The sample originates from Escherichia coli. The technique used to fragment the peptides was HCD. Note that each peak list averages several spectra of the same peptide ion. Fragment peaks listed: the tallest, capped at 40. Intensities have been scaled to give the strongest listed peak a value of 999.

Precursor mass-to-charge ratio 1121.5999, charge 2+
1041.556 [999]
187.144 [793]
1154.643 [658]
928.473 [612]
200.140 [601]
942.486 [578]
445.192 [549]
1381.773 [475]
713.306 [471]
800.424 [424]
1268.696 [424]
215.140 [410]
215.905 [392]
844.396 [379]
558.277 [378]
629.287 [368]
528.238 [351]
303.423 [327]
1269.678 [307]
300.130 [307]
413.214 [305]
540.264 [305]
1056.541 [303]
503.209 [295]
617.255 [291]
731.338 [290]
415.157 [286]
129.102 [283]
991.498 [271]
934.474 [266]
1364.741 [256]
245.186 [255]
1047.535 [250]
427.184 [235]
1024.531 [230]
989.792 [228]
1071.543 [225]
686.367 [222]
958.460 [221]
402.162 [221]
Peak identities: {"y2": 245.186, "b2": 215.140, "b4": 445.192, "b5": 558.277, "b6": 686.367, "b7": 800.424, "b8": 928.473, "b9": 1041.556, "b10": 1154.643, "b11": 1268.696, "b12": 1381.773, "b17(2+)": 942.486, "y8-NH3": 844.396, "y10-NH3": 1071.543, "b4-H2O": 427.184, "b5-H2O": 540.264, "b9-NH3": 1024.531, "b12-NH3": 1364.741, "b19-NH3(2+)": 1047.535, "a2": 187.144, "NAN internal": 300.130, "TDNA internal": 402.162, "NANI internal": 413.214, "DNAN internal": 415.157, "b11 iso1": 1269.678}
ID: TIDDLKNQILNLTTDNANIL [almost certain, 99%]
Elemental formula: C96H164N26O35